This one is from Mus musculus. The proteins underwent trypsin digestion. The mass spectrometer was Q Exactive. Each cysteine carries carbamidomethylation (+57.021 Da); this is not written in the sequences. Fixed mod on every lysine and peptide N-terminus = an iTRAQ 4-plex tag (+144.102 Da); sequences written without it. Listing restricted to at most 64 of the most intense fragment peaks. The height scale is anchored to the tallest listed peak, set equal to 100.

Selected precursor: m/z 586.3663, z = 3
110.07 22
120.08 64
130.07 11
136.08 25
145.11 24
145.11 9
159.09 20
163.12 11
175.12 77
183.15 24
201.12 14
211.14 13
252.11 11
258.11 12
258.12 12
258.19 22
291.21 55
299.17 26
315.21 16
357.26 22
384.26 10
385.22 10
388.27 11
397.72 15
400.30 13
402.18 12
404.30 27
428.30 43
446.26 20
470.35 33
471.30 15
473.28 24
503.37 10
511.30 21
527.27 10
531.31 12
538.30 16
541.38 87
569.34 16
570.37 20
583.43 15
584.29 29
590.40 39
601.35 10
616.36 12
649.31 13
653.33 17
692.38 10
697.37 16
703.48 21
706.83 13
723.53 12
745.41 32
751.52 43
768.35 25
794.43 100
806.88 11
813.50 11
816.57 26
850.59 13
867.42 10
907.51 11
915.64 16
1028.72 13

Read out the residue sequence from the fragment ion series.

The 3+ precursor at m/z 586.3663 corresponds to a neutral mass of 1756.077 Da.

From the C-terminus, the y series, with water plus one proton (19.018) as its origin:
y1 175.12: +156.10 = R
y? 527.27: +352.15 = a stretch that the mass alone does not identify
y? 584.29: +57.02 = G
y? 697.37: +113.08 = L/I
y? 794.43: +97.06 = P
y? 907.51: +113.08 = L/I
MH+ exceeds the last y ion by 849.57, corresponding to a stretch that the mass alone does not identify

Here is the b series, read from the N-terminus and starting from a proton (1.007):
b1 258.19: +257.18 = L/I with the terminal +144.10
b2 315.21: +57.02 = G
b3 428.30: +113.09 = L/I
b4 541.38: +113.08 = L/I
b6 751.52: +210.14 = a gap that may be L/I + P (this step gives no order)
b7 850.59: +99.07 = V

Partial sequence: LGLL<gap 210.14>VLPLG<gap 352.15>R. L = Leu or Ile.

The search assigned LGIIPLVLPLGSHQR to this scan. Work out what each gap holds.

PL accounts for the 210.14 gap (calc. 210.137).
SHQ accounts for the 352.15 gap (calc. 352.150).
Peptide mass: 1756.085 Da (calculated).

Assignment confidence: 99%
Interpreted peaks:
175.12	y1
527.27	y4
584.29	y5
697.37	y6
794.43	y7
397.72	y7 2+
907.51	y8
258.19	b1
315.21	b2
428.30	b3
541.38	b4
751.52	b6
850.59	b7
400.30	a3
723.53	a6
110.07	imm H